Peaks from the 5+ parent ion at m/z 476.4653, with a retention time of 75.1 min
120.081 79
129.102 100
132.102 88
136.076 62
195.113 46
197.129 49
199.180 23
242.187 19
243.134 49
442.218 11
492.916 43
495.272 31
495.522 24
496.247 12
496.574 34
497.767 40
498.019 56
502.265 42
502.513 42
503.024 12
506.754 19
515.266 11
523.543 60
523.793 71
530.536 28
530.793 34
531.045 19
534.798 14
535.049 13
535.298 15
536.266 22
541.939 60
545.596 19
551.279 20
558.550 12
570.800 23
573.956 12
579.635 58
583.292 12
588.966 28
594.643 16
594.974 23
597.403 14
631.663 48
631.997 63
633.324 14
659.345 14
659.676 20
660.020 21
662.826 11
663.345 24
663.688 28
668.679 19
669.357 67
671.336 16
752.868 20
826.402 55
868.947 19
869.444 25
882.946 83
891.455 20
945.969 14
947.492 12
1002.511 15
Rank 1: PREDRATWKSNYFLKIIQL
Match confidence: 99%
Modified residues: none
Calculated mass: 2377.2906 Da
Error: -0.2 ppm
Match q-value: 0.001
Observed mass: 2377.290 Da
Matched peaks:
120.081 79 Imm-F
129.102 100 ?
132.102 88 y1
136.076 62 Imm-Y
195.113 46 ?
197.129 49 ?
199.180 23 ?
242.187 19 ?
243.134 49 y2-NH3
442.218 11 ?
492.916 43 ?
495.272 31 ?
495.522 24 ?
496.247 12 ?
496.574 34 ?
497.767 40 ?
498.019 56 ?
502.265 42 ?
502.513 42 ?
503.024 12 ?
506.754 19 b8²⁺
515.266 11 ?
523.543 60 ?
523.793 71 ?
530.536 28 ?
530.793 34 ?
531.045 19 ?
534.798 14 ?
535.049 13 ?
535.298 15 ?
536.266 22 ?
541.939 60 ?
545.596 19 ?
551.279 20 ?
558.550 12 ?
570.800 23 b9²⁺
573.956 12 ?
579.635 58 ?
583.292 12 ?
588.966 28 b14³⁺
594.643 16 ?
594.974 23 ?
597.403 14 y5-NH3
631.663 48 b15³⁺
631.997 63 b15³⁺ M+1
633.324 14 ?
659.345 14 ?
659.676 20 ?
660.020 21 ?
662.826 11 b11-NH3²⁺
663.345 24 ?
663.688 28 ?
668.679 19 ?
669.357 67 b16³⁺
671.336 16 b11²⁺
752.868 20 b12²⁺
826.402 55 ?
868.947 19 ?
869.444 25 ?
882.946 83 b14²⁺
891.455 20 ?
945.969 14 ?
947.492 12 ?
1002.511 15 ?

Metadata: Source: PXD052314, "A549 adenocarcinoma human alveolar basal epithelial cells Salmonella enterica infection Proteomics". The study's record names Escherichia coli and Homo sapiens. Sample conditions: strain: A549; material: cells. Digestion enzyme: none used. These are HCD spectra acquired on Orbitrap Exploris 480.